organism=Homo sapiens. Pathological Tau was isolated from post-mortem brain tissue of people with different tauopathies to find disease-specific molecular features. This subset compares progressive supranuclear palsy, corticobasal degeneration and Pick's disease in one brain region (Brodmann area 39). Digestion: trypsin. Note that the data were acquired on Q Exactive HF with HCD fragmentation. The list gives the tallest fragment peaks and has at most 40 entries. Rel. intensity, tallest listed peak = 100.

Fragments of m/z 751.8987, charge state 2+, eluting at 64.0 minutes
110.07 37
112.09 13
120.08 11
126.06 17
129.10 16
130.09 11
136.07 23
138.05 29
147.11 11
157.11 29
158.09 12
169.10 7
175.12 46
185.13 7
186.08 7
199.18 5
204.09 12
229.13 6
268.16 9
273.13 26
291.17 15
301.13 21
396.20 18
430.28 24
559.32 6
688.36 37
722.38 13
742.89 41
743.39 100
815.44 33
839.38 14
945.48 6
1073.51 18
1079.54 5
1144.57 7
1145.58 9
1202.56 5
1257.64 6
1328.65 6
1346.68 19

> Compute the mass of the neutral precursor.
Neutral mass: 1501.783 Da; formula: (m/z − 1.00728) × 2.

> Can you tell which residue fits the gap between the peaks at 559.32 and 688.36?
The gap is 129.04, which matches glutamate (E), residue mass 129.04.

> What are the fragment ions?
743.39: prec-NH3++
175.12: y1
742.89: prec-H2O++
688.36: y6
815.44: b7
157.11: y1-H2O
430.28: y4
136.07: Y immonium
1346.68: y12
1073.51: b9
112.09: R-NH3 immonium
158.09: y1-NH3
268.16: int(PAV)
1145.58: b10 isotope
169.10: int(PA)
185.13: int(AL)
1144.57: b10
1257.64: b11
559.32: y5
229.13: y2-NH3
1079.54: y9

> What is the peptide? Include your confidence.
RPAVYIDEEALAR
Chance of being right: 99%
Lower-ranked matches: none found

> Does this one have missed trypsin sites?
The peptide contains none.